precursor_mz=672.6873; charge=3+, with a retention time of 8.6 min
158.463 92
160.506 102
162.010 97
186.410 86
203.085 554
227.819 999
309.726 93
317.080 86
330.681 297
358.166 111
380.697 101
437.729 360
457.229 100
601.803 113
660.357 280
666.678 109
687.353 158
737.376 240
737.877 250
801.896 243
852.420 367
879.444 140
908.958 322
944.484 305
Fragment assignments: 660.357 = y7; 330.681 = y7^2+; 437.729 = y9^2+ +VD; 601.803 = y13^2+; 737.376 = y16^2+ +TGI; 801.896 = y17^2+ +E; 852.420 = y18^2+ +T; 908.958 = y19^2+ +L; 944.484 = y20^2+ +A; 666.678 = parent-H2O^3+; 737.877 = y16^2+ 13C
Proposed peptide: KALTETGIAAADVDGTGRGGR
Est. probability: 90%
Also possible: none found
Mass error: +0.2 ppm
Bonds covered: 8 of 20
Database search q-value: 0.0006
Observed mass: 2015.040 Da
Order taken from the database: T6-I8, A9-D12, V13-D14, G15-R21

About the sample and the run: Digestion was done with trypsin. The instrument was Orbitrap Exploris 240.